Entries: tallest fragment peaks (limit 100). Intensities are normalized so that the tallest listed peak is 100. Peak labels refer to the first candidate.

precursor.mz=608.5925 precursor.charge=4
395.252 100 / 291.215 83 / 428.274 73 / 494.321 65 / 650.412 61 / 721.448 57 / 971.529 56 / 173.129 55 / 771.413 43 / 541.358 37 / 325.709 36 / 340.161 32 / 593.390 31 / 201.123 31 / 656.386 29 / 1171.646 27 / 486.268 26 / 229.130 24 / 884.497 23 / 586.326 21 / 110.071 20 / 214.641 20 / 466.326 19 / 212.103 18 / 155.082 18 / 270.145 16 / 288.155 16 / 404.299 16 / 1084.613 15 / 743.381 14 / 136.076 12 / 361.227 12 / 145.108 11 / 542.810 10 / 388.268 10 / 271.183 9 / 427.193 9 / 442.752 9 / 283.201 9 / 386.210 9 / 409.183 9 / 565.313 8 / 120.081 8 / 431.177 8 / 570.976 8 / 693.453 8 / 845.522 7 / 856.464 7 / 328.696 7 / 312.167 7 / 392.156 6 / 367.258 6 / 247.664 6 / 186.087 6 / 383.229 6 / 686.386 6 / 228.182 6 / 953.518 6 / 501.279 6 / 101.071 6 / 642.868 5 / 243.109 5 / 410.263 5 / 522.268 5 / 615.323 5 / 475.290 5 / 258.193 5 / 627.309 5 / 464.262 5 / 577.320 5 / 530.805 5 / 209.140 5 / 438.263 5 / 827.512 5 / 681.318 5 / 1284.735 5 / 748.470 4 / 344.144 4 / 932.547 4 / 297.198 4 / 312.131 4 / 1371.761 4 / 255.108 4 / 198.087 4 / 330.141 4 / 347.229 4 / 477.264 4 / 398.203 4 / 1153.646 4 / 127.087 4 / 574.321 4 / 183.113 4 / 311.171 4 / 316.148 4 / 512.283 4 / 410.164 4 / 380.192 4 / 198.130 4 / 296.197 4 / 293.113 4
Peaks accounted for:
immonium Q 101.07
immonium H 110.07
int(PG-CO) 127.09
whole tag 145.11
int(PG) 155.08
int(SL-CO) 173.13
int(SL-H2O) 183.11
int(GQ) 186.09
b2++ 198.13
int(SL) 201.12
int(PGG) 212.10
y2++ 214.64
int(GGQ) 243.11
b3++ 247.66
b1 258.19
int(SLS-H2O) 270.15
y3++ 271.18
int(SLS) 288.16
y1 291.22
b4++ 297.20
int(SLD) 316.15
b5++ 325.71
y4++ 328.70
int(GGQS) 330.14
int(PGGQ) 340.16
int(LDD) 344.14
b6++ 361.23
a2 367.26
y5++ 386.21
b2 395.25
y2-H2O 410.26
int(PGGQS) 427.19
y2 428.27
int(SLDD) 431.18
b8++ 438.26
y6++ 442.75
a3 466.33
y7-H2O++ 477.26
y7++ 486.27
b3 494.32
b10++ 530.81
y3 541.36
y8++ 542.81
b11-H2O++ 565.31
y15+++ 570.98
b11++ 574.32
y9-H2O++ 577.32
y9++ 586.33
b4 593.39
y10++ 642.87
b5 650.41
y4 656.39
y11++ 686.39
a6 693.45
b6 721.45
y5 771.41
y6 884.50
b9 932.55
y7-H2O 953.52
y7 971.53
y8 1084.61
y9 1171.65
y10 1284.74
y11 1371.76
ID: [iTRAQ4plex]-LHVVGAPGGQSLSLSLDDLHK[iTRAQ4plex] (confidence 99%)
Mods: an iTRAQ 4-plex tag on the N-terminus and an iTRAQ 4-plex tag on K21 | Precursor error: -2.7 ppm | Share of listed intensity explained: 84% | Bond coverage: 19 of 20 | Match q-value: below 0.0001 | Source protein: Sulfite oxidase, mitochondrial (Suox, Q8R086) | Residues: 233-253 | Measured neutral mass: 2430.341 Da | Order taken from the database: P7-G8

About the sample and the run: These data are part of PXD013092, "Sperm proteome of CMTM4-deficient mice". The specimen is from Mus musculus. Experimental condition: material: sperm; itraq mix: Cmtm4 knockout and wild type. The protein sample was treated with trypsin for digestion. The instrument used was Q Exactive.